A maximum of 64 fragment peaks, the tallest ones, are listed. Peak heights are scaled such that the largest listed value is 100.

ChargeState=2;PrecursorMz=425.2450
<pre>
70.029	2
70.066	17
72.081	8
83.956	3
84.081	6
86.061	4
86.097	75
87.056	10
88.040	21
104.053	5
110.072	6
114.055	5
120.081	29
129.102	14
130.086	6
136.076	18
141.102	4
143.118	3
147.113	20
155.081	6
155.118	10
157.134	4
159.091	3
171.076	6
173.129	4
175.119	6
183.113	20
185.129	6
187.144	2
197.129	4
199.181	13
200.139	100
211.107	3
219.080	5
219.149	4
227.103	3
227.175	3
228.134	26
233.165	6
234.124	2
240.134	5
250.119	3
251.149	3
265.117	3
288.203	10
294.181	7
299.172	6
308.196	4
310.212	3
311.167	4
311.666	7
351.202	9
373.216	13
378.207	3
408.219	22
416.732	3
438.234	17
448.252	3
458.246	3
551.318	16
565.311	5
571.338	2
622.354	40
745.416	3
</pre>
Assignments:
147.113  y1
294.181  y2
351.202  y3
438.234  y4
551.318  y5
622.354  y6
228.134  b2
299.172  b3
129.102  y1-H2O
130.086  y1-NH3
211.107  b2-NH3
87.056  a1
200.139  a2
416.732  p-NH3(2+)
157.134  internal-LA-CO
185.129  internal-LA
84.081  K-NH3 immonium
86.097  L/I immonium
120.081  F immonium
Candidate sequences:
- NLALSGFK [0.99]
Formula: C39H64N10O11; Theoretical neutral mass: 848.4756 Da; Error: -0.2 ppm; Explained intensity: 58%; Bonds covered: 6 of 7; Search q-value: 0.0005; Protein match: SUMO-activating enzyme subunit (PSYICH_LOCUS6009, A0A9P0GBM9); Protein's organism: Psylliodes chrysocephalus; Precursor neutral mass: 848.475 Da; Order not fixed by the main ion series: N1-L2

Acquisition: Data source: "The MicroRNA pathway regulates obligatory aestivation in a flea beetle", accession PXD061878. The sample is from Psylliodes chrysocephalus. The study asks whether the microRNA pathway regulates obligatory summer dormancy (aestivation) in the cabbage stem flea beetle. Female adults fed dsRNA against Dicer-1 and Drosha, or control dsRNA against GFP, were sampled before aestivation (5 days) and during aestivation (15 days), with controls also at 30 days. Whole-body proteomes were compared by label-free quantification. Recorded for this sample: material: whole body, adult females (pool of 4). The digestion used trypsin. Recorded with HCD fragmentation (instrument: Q Exactive).